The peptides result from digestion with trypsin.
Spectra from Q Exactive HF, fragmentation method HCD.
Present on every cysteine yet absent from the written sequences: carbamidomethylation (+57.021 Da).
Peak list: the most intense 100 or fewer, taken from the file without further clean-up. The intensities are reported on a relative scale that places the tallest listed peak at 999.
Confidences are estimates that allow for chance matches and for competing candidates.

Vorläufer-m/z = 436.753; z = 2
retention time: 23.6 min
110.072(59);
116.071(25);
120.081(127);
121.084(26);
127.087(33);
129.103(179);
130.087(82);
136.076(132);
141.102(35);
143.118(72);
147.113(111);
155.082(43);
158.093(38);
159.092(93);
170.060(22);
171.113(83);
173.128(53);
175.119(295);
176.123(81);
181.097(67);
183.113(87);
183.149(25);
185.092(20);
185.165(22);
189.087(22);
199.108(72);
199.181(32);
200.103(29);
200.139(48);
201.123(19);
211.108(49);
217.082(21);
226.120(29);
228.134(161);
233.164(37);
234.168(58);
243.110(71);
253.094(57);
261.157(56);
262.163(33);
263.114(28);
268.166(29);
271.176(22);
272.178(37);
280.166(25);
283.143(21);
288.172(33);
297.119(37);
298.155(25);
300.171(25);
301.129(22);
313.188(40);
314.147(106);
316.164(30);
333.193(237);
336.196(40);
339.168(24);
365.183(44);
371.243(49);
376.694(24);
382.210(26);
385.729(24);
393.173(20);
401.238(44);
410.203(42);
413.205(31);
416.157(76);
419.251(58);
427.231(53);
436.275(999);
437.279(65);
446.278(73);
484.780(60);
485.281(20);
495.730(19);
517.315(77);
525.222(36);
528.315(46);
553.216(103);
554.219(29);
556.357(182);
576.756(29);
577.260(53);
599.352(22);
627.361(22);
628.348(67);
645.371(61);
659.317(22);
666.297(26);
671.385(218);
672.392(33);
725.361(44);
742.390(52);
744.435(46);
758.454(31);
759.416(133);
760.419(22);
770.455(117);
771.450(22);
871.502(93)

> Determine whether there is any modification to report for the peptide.
The answer is no.

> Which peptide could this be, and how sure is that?
LNQAIWK
Confidence: 99%

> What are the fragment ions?
y1-H2O: 129.103
y1-NH3: 130.087
y1: 147.113
imm(W): 159.092
a2: 200.139
b2-NH3: 211.108
b2: 228.134
int QAI: 313.188
int NQA: 314.147
y2-NH3: 316.164
y2: 333.193
b3-NH3: 339.168
b4-NH3: 410.203
b4: 427.231
y3: 446.278
y4: 517.315
y5-NH3: 628.348
y5: 645.371
y6-NH3: 742.390
y6: 759.416
y6 iso1: 760.419

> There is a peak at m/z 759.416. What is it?
The peak at m/z 759.416 is the ion y6, which here means the last 6 residues (NQAIWK), charge 1+.